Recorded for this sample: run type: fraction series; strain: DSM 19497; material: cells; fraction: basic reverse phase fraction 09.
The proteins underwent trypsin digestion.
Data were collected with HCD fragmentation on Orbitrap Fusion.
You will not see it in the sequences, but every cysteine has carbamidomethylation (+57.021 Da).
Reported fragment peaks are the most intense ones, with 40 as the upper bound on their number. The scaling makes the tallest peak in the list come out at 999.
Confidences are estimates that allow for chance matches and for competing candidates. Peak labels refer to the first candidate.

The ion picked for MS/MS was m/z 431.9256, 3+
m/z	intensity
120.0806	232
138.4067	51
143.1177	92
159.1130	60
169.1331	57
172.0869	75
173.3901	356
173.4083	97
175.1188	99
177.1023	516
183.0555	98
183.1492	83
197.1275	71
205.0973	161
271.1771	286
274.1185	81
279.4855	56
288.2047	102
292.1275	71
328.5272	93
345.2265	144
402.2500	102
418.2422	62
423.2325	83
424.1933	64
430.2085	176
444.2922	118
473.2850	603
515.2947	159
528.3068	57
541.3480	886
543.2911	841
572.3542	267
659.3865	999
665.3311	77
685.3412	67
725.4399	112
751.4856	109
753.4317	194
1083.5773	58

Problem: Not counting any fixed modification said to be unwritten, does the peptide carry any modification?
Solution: Negative.

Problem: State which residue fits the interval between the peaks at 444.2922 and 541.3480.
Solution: Observed 97.0558, residue mass 97.0528, matched to proline (P).

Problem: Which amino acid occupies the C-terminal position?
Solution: R = arginine.

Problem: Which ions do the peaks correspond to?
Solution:
- y1, 175.12
- y3, 345.23
- y4, 444.29
- y5, 541.35
- y5^2, 271.18
- y7, 751.49
- b3^2, 172.09
- b4, 430.21
- b5, 543.29
- b7, 753.43
- a5, 515.29

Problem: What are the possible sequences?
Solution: RGESIPLPVVAR 0.99

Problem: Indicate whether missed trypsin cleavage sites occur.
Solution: 1, C-terminal to R1.

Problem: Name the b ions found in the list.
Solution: b3, b4, b5 and b7.

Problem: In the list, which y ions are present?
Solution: y1, y3, y4, y5 and y7.

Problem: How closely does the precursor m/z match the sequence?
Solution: By calculation the m/z is 431.9261, which means an error of -1.2 ppm.